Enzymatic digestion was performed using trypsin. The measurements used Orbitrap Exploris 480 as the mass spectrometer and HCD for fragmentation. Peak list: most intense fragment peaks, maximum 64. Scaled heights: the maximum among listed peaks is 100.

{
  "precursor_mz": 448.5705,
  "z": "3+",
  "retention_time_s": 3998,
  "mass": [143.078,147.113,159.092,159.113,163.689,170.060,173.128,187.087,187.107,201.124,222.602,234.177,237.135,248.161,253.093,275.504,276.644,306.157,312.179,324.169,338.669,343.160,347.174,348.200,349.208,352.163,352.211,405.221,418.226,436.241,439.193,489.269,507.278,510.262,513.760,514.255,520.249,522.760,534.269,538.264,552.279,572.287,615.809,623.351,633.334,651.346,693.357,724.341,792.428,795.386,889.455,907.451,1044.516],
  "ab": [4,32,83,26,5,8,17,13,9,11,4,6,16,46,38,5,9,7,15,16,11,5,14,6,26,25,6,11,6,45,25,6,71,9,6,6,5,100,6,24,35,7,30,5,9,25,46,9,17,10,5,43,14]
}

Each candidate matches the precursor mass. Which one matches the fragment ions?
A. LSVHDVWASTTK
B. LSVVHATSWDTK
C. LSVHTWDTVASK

The peptide is LSVHDVWASTTK (A). Ion matches (b and y): 15 for A, 7 for B and 7 for C.

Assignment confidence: 99%
Marked peaks: 147.113 = y1; 248.161 = y2; 349.208 = y3; 436.241 = y4; 507.278 = y5; 693.357 = y6; 792.428 = y7; 907.451 = y8; 1044.516 = y9; 522.760 = y9^2+; 615.809 = y11^2+; 201.124 = b2; 552.279 = b5; 276.644 = b5^2+; 651.346 = b6; 418.226 = y4-H2O; 489.269 = y5-H2O; 338.669 = y6-NH3^2+; 534.269 = b5-H2O; 633.334 = b6-H2O; 173.128 = a2; 623.351 = a6; 159.113 = int SV-CO; 187.107 = int SV; 237.135 = int VH; 253.093 = int HD; 306.157 = int SVH-H2O; 324.169 = int SVH; 352.163 = int VHD; 439.193 = int SVHD; 159.092 = W immonium